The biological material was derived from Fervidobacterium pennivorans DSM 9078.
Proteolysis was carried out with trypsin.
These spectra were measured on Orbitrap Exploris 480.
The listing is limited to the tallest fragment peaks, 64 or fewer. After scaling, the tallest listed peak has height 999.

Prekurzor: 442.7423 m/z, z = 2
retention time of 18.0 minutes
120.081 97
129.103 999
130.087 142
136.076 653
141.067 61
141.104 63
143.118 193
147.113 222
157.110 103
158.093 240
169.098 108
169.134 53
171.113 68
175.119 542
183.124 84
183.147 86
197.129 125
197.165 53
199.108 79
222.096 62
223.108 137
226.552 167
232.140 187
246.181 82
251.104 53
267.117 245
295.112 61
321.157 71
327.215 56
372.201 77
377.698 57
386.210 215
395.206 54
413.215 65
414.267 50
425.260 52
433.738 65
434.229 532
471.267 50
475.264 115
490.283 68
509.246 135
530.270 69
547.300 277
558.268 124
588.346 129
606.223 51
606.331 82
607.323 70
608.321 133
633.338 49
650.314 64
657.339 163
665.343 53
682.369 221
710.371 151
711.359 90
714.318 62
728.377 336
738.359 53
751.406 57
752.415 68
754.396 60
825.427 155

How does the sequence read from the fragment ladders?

The precursor appears at m/z 442.7423 with charge 2+; its neutral mass is 883.470 Da.

y ions: C-terminus first, starting mass water plus a proton (19.018):
y1 175.119: +156.101 = R
y3 395.206: +220.087 = a gap, perhaps G + Y
y4 558.268: +163.062 = Y
y5 657.339: +99.071 = V
y6 728.377: +71.038 = A
Last y ion to MH+: 156.10 = R

Take a proton (1.007) as the start and read the b series from the N-terminus:
b? 327.215: +326.208 = an unread stretch
b? 490.283: +163.068 = Y
b? 547.300: +57.017 = G
b? 710.371: +163.071 = Y
What remains between the final b ion and the whole peptide (MH+, less water)? 156.10 = R

RAVYGYR, calculated mass 883.466 Da, is the peptide that was matched.

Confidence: 99%
Assignments: Y immonium = 136.076, y1 = 175.119, parent-NH3 2+ = 434.229, y6 = 728.377, b5 = 547.300, y1-NH3 = 158.093, a6 = 682.369, y5 = 657.339, b6 = 710.371, y4 = 558.268, y1-H2O = 157.110, y6-NH3 = 711.359, y2-NH3 = 321.157, b5-NH3 = 530.270, b4 = 490.283, parent-H2O 2+ = 433.738, b3 = 327.215, y3 = 395.206